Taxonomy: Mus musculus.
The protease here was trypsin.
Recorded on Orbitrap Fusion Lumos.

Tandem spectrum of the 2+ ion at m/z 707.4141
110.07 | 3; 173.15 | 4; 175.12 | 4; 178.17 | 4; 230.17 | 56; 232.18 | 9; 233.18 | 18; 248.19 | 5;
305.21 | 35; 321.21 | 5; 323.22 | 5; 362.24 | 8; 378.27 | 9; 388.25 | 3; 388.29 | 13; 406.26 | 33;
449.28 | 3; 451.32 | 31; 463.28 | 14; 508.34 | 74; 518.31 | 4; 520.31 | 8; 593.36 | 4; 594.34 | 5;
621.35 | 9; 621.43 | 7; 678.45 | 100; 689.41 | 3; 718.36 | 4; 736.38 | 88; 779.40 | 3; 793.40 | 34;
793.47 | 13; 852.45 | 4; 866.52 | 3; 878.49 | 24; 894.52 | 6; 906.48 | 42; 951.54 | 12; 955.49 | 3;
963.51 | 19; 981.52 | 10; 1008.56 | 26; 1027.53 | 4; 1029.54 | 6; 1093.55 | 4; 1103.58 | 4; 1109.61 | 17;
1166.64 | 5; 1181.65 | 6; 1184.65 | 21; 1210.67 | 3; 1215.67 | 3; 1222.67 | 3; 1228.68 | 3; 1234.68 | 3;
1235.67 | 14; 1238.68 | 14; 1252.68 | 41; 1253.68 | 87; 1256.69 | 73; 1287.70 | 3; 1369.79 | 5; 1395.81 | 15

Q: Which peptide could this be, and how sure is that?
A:
1. [TMTpro]-TGGTDGIGK[TMTpro] - confident

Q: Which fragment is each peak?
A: 305.21 (cleaved tag) | 378.27 (a1) | 406.26 (b1) | 451.32 (y1) | 463.28 (b2) | 508.34 (y2) | 520.31 (b3) | 593.36 (a4) | 621.35 (b4) | 621.43 (y3) | 678.45 (y4) | 718.36 (b5-H2O) | 736.38 (b5) | 793.40 (b6) | 793.47 (y5) | 878.49 (a7) | 894.52 (y6) | 906.48 (b7) | 951.54 (y7) | 963.51 (b8) | 1008.56 (y8)

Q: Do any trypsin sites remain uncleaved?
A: None.